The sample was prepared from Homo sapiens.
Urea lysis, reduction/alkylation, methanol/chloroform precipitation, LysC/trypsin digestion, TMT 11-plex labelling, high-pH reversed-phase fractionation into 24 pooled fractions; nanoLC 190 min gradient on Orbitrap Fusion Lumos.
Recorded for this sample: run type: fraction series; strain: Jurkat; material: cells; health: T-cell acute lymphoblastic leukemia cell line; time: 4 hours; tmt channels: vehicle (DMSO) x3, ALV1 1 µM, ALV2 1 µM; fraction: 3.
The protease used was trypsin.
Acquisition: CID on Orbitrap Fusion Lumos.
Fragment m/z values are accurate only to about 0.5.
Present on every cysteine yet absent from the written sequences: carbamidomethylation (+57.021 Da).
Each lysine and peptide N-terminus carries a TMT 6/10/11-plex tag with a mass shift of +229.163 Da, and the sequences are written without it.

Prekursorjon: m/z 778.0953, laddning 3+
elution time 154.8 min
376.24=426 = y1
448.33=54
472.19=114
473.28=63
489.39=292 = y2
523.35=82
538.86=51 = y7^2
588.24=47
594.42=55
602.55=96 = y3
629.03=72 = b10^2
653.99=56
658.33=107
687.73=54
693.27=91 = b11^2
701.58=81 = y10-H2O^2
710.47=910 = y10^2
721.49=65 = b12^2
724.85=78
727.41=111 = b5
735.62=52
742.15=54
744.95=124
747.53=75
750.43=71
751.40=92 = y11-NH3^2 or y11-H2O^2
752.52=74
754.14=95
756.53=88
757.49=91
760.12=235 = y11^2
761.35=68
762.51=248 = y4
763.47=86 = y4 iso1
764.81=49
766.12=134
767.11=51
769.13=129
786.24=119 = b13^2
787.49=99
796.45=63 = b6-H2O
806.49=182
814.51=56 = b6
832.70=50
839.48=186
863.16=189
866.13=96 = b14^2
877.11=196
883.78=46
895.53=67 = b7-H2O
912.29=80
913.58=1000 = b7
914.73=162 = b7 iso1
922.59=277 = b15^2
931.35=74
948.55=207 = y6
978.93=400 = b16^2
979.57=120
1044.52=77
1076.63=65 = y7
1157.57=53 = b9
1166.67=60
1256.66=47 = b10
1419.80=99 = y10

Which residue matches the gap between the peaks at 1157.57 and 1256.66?
Subtraction gives 99.09, which matches the residue mass of valine (V) (99.07).

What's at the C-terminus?
Lysine, K.

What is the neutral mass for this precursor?
2331.264 Da. Working: subtract the proton mass 1.00728 from the m/z, then multiply by 3.

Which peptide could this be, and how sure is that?
1. EGPTLSVPM(ox)VQGECLLK (prob. 0.99)

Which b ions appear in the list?
b5, b6, b7, b9, b10, b11, b12, b13, b14, b15 and b16.

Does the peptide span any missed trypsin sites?
Zero.